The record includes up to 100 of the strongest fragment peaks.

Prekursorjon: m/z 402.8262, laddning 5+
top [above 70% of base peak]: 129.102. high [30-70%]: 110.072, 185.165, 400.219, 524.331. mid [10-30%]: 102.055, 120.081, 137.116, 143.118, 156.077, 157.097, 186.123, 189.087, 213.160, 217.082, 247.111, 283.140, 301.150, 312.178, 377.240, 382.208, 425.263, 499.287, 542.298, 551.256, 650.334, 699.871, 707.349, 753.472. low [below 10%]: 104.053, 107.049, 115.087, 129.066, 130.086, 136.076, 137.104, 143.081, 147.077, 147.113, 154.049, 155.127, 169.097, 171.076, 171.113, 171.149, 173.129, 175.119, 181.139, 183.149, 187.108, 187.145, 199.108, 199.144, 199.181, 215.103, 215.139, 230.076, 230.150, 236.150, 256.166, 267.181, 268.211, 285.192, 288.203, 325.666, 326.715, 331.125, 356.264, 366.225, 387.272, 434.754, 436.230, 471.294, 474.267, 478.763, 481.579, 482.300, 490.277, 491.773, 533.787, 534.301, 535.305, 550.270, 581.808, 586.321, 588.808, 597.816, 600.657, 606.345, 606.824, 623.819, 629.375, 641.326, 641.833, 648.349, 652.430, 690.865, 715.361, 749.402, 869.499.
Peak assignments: 156.077: y1 +H, 312.178: y2 +R, 425.263: y3 +L, 524.331: y4 +V, 652.430: y5 +K, 326.715: y5²⁺, 753.472: y6 +T, 377.240: y6²⁺, 434.754: y7²⁺ +D, 491.773: y8²⁺ +N, 542.298: y9²⁺ +T, 606.824: y10²⁺ +E, 650.334: y11²⁺ +S, 699.871: y12²⁺ +V, 749.402: y13²⁺ +V, 213.160: b2 +IV, 533.787: y9-NH3²⁺, 597.816: y10-H2O²⁺, 641.326: y11-H2O²⁺, 690.865: y12-H2O²⁺, 185.165: a2, 285.192: GKV internal, 301.150: DGK internal, 331.125: TND internal, 400.219: VDGK internal, 102.055: imm(E), 110.072: imm(H)
Interpretation: IVDGKVVSETNDTKVLRH, very high, 99%
Molecular formula: C86H148N26O29; Calculated mass: 2009.0906 Da; Error: +2.0 ppm; Backbone bonds with an ion: 14 of 17; Species: Homo sapiens; Precursor neutral mass: 2009.095 Da; Order not fixed by the main ion series: I1-V2, D3-K5

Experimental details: Sample source (organism): Homo sapiens. Conditions of this sample: strain: MCF-7; material: cell lysate; method: SILAC, Q Exactive; silac pair: MCF-7 vs MCF-7 control. Fragmentation = HCD.